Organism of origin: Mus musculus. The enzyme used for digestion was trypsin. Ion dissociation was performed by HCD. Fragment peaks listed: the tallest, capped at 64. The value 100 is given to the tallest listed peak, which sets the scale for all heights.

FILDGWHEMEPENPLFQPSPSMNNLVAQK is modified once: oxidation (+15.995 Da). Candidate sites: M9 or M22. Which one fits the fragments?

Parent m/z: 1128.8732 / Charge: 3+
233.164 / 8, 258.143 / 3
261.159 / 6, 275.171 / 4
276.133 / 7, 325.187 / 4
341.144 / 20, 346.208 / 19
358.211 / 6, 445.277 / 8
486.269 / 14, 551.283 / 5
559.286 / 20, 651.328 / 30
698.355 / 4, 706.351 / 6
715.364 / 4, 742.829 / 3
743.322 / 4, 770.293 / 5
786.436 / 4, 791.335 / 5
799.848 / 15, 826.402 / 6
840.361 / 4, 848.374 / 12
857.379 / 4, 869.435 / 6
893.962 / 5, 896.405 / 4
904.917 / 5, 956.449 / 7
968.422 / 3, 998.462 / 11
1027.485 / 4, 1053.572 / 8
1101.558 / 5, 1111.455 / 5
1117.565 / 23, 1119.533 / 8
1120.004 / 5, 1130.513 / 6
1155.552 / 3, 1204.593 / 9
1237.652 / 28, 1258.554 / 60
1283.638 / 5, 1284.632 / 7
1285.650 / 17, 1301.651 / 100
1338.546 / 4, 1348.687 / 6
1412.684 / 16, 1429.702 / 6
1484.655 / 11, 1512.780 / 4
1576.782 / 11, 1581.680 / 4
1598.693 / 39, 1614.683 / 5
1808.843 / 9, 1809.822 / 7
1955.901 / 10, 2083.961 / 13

FILDGWHEMEPENPLFQPSPSM[Oxidation]NNLVAQK, modified at M22. With the modification on M22 there is a fit to b10+ at 1258.554, y12+ at 1301.651 and b13+ at 1598.693; with it on M9 there is not.

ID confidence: 99%
What each peak is: {"a2+": 233.164, "y2-NH3+": 258.143, "b2+": 261.159, "y2+": 275.171, "FQ internal": 276.133, "NPL internal": 325.187, "PEN internal": 341.144, "y3+": 346.208, "PLF internal": 358.211, "y4+": 445.277, "PLFQ internal": 486.269, "PENPL internal": 551.283, "y10++": 559.286, "y12++": 651.328, "PENPLF internal": 698.355, "y13-H2O++": 706.351, "y13++": 715.364, "b12++": 742.829, "y7+": 786.436, "b13-NH3++": 791.335, "b13++": 799.848, "b14++": 848.374, "b7+": 869.435, "y16++": 893.962, "b15-NH3++": 896.405, "b15++": 904.917, "b8+": 998.462, "y10-CH4SO+": 1053.572, "y10+": 1117.565, "y20-H2O++": 1119.533, "y11+": 1204.593, "y12-CH4SO+": 1237.652, "b10+": 1258.554, "y12-H2O+": 1283.638, "y12-NH3+": 1284.632, "y12+": 1301.651, "y13-NH3+": 1412.684, "y13+": 1429.702, "b12+": 1484.655, "y14-CH4SO+": 1512.780, "y14+": 1576.782, "b13-NH3+": 1581.680, "b13+": 1598.693, "b15+": 1808.843, "b16+": 1955.901, "b17+": 2083.961}